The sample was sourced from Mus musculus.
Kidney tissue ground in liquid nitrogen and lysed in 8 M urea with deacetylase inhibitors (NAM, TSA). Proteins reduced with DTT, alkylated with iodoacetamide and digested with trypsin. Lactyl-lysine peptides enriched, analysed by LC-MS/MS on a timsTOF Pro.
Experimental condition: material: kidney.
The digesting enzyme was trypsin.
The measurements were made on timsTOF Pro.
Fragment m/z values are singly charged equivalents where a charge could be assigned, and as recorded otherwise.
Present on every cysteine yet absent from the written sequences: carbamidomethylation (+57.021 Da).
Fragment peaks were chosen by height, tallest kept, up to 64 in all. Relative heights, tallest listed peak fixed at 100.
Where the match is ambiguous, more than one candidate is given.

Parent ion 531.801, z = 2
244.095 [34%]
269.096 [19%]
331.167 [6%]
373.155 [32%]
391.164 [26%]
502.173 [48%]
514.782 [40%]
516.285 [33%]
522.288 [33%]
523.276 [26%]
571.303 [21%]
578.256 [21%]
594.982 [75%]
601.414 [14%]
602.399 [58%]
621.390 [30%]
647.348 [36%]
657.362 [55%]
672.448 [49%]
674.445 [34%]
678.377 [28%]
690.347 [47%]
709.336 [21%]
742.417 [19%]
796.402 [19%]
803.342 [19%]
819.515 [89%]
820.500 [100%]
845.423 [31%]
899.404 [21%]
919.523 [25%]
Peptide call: DQFAK[hydroxyisobutyryl]LVR
Estimated confidence: about even
Lower-ranked matches: none close
Identified fragments:
244.095 [34%] b2
269.096 [19%] none
331.167 [6%] none
373.155 [32%] b3-H2O
391.164 [26%] b3
502.173 [48%] none
514.782 [40%] none
516.285 [33%] none
522.288 [33%] none
523.276 [26%] none
571.303 [21%] none
578.256 [21%] none
594.982 [75%] none
601.414 [14%] y4
602.399 [58%] none
621.390 [30%] none
647.348 [36%] none
657.362 [55%] none
672.448 [49%] y5
674.445 [34%] none
678.377 [28%] none
690.347 [47%] none
709.336 [21%] none
742.417 [19%] none
796.402 [19%] none
803.342 [19%] none
819.515 [89%] y6
820.500 [100%] none
845.423 [31%] none
899.404 [21%] none
919.523 [25%] none